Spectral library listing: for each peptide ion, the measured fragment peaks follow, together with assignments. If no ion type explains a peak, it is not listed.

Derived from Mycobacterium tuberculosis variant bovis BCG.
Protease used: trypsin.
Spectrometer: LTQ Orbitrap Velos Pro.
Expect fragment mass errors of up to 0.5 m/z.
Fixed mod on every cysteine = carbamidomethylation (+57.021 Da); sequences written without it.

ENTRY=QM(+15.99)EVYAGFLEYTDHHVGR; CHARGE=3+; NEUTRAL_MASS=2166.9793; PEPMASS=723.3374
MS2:
(833.1, 1000) [y14(2+)] (751.6, 382) [y13(2+)] (947.2, 272) [y16(2+)] (882.6, 180) [y15(2+)]
(487.2, 163) [b4-NH3] (388.1, 137) [b3-NH3] (650.3, 91) [b5-NH3] (910.6, 83) [b15-H2O(2+)]
(614.0, 74) [y10(2+)] (492.9, 69) [y8(2+)] (605.4, 69) [y5] (259.0, 61) [b2-NH3]
(468.3, 60) [y4] (984.5, 55) [y8] (303.3, 54) [y5(2+)] (557.4, 48) [y9(2+)]
(821.5, 45) [y7] (1113.6, 42) [y9] (687.4, 40) [y11(2+)] (331.2, 32) [y3]
(1545.7, 29) [b13-H2O] (777.4, 29) [b7-H2O] (488.2, 26) [b4-NH3 13C] (822.5, 23) [y7 13C]
(606.4, 22) [y5 13C] (702.4, 21) [y6-H2O]
END
Match confidence: confident, 99%

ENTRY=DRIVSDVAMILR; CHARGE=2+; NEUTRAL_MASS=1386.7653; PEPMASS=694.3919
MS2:
(637.1, 1000) [y11(2+)] (702.4, 234) [y6] (904.5, 94) [y8] (685.2, 84) [precursor-H2O(2+)]
(703.4, 78) [y6 13C] (1116.6, 74) [y10] (571.3, 55) [b5] (1003.5, 54) [y9]
(987.5, 52) [b9] (1117.6, 47) [y10 13C] (668.2, 46) [b6-H2O] (1213.6, 45) [b11]
(1100.6, 40) [b10] (856.4, 36) [b8] (905.5, 35) [y8 13C] (1214.7, 33) [b11 13C]
(255.1, 30) [b2-NH3] (1004.5, 29) [y9 13C] (1101.6, 25) [b10 13C] (603.4, 22) [y5]
(988.4, 21) [b9 13C] (817.4, 21) [y7] (368.2, 20) [b3-NH3] (572.3, 20) [b5 13C]
(272.1, 20) [b2] (785.4, 16) [b7] (857.4, 15) [b8 13C] (1098.6, 13) [y10-H2O]
(532.3, 10) [y4]
END
Match confidence: confident, 99%

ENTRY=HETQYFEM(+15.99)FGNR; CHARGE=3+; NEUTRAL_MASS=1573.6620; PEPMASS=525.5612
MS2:
(659.2, 1000) [b5] (493.2, 582) [y4] (769.3, 528) [y6] (346.1, 480) [y3]
(640.3, 477) [y5] (615.4, 455) [b9(2+)] (458.8, 330) [y7(2+)] (496.2, 324) [b4]
(806.4, 322) [b6] (403.8, 271) [b6(2+)] (541.8, 248) [b8(2+)] (660.2, 219) [b5 13C]
(385.1, 195) [y6(2+)] (935.3, 156) [b7] (606.4, 144) [b9-H2O(2+)] (320.6, 128) [y5(2+)]
(643.8, 127) [b10(2+)] (770.4, 127) [y6 13C] (916.4, 123) [y7] (330.3, 102) [b5(2+)]
(494.2, 100) [y4 13C] (540.5, 99) [y8(2+)] (751.3, 95) [y6-H2O] (807.4, 87) [b6 13C]
(497.3, 86) [b4 13C] (289.1, 74) [y2] (1082.4, 64) [b8] (936.4, 62) [b7 13C]
END
Match confidence: confident, 99%

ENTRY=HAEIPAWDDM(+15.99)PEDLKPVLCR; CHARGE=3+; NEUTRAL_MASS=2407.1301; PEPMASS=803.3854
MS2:
(979.7, 1000) [y16(2+)] (644.4, 330) [y5] (1100.7, 225) [y18(2+)] (451.2, 187) [b4]
(1035.7, 177) [y17(2+)] (687.5, 165) [y11(2+)] (1136.3, 134) [y19(2+)] (320.1, 126) [b3-H2O]
(885.5, 112) [y7] (645.4, 108) [y5 13C] (745.1, 90) [y12(2+)] (1091.7, 82) [y18-H2O(2+)]
(614.0, 72) [y10(2+)] (338.2, 67) [b3] (772.3, 61) [y6] (895.6, 57) [y14(2+)]
(1226.7, 46) [y10] (1182.5, 46) [b10] (886.6, 44) [y7 13C] (423.2, 42) [a4]
(773.3, 34) [y6 13C] (1524.6, 34) [b13 13C] (1183.5, 32) [b10 13C] (1523.7, 29) [b13]
(920.3, 29) [b8] (452.3, 29) [b4 13C] (1636.6, 29) [b14] (1227.8, 25) [y10 13C]
(1000.6, 21) [y8]
END
Match confidence: confident, 99%